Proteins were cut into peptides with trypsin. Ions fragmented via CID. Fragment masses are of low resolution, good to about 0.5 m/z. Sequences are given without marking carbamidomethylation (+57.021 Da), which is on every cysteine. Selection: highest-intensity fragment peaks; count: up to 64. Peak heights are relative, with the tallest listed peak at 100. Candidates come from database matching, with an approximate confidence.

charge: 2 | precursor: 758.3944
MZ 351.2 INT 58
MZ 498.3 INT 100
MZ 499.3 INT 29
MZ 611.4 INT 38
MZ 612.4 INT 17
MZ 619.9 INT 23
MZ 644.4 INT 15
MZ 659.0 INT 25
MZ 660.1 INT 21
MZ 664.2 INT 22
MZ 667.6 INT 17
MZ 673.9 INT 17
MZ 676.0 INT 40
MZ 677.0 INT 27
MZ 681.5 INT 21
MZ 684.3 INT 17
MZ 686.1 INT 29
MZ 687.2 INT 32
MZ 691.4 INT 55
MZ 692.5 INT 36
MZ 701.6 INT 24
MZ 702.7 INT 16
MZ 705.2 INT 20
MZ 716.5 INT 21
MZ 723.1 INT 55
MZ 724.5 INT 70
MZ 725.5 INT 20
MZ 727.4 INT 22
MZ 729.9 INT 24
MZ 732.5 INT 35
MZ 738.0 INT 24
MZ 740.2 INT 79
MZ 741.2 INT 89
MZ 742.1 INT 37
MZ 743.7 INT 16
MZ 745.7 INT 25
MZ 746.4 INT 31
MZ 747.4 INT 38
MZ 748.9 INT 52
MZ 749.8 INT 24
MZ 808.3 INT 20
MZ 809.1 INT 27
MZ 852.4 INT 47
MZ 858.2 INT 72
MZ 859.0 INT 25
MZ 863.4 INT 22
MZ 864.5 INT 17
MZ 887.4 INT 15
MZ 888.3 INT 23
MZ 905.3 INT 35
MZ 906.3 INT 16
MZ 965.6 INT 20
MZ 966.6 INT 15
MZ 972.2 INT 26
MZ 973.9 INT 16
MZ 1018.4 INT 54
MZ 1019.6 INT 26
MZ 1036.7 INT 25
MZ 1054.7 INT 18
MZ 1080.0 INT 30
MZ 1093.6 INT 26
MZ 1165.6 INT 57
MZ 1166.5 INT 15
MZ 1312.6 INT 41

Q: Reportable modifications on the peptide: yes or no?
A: None.

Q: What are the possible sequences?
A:
  SGYDQLQILFFGK, 0.99

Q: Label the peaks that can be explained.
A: 351.2 y3; 498.3 y4; 611.4 y5; 724.5 y6; 852.4 y7; 965.6 y8; 1093.6 y9; 664.2 b6; 905.3 b8; 1018.4 b9; 1165.6 b10; 1312.6 b11; 887.4 b8-H2O; 499.3 y4 13C; 612.4 y5 13C; 725.5 y6 13C; 906.3 b8 13C; 966.6 y8 13C; 1019.6 b9 13C; 1166.5 b10 13C

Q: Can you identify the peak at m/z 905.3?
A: At m/z 905.3: b8, corresponding to the first 8 residues (SGYDQLQI), charge 1+.